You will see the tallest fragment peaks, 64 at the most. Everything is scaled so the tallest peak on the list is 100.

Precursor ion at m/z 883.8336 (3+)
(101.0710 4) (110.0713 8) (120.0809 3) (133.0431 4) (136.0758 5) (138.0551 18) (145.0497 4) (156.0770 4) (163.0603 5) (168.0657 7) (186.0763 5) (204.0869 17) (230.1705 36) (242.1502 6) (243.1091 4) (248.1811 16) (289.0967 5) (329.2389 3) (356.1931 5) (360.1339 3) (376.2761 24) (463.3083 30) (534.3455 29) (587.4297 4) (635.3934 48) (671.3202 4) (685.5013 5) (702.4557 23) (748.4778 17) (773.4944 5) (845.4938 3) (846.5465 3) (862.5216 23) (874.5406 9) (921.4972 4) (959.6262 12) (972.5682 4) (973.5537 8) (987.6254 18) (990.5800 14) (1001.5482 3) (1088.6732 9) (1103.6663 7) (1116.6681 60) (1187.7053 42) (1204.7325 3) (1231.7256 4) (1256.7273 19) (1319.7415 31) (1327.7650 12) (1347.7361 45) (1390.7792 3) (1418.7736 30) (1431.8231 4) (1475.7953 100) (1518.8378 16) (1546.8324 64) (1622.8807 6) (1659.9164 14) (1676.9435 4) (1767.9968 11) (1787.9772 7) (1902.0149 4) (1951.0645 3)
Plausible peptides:
1) (tmt)-K(tmt)DATLEAC(cam)AGALQNLTASK(tmt) - 99%
Modified residues: a TMT 6/10/11-plex tag on the N-terminus, a TMT 6/10/11-plex tag on K1, carbamidomethylation on C8 and a TMT 6/10/11-plex tag on K19; Elemental formula: C105[13C]12H200N27[15N]3O36S; Precursor mass error: +0.5 ppm; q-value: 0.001; Observed mass: 2648.479 Da; Order taken from the database: none
Fragment matches: b10 1475.7953, b11 1546.8324, b6 1116.6681, y4 635.3934, b8 1347.7361, b7 1187.7053, cleaved tag 230.1705, a8 1319.7415, y2 463.3083, b9 1418.7736, y3 534.3455, y1 376.2761, b2 702.4557, y6 862.5216, b5 987.6254, y5 748.4778, a11 1518.8378, b12 1659.9164, y7 990.5800, a5 959.6262, b4 874.5406, a6 1088.6732, y7-NH3 973.5537, b13 1787.9772, y8 1103.6663, LQ internal 242.1502, LQN internal 356.1931, C(cam)AG internal 289.0967, b3 773.4944, QN internal 243.1091, y10 1231.7256, b14 1902.0149, Q immonium 101.0710, y7-H2O 972.5682, b1 587.4297, C(cam) immonium 133.0431, a4 846.5465, AC(cam)AG internal 360.1339, y6-NH3 845.4938, a9 1390.7792

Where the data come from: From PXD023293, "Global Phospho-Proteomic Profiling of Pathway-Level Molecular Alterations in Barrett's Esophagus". Species of origin: Homo sapiens. Sample details: material: esophageal biopsy; multiplexed: Barrett's esophagus, paired adjacent normal and non-Barrett's control biopsies. The protease here was trypsin. Measurements were performed with Q Exactive HF-X as the instrument. The peak lists were processed by MaxQuant, which moves fragments of known charge to their 1+ m/z.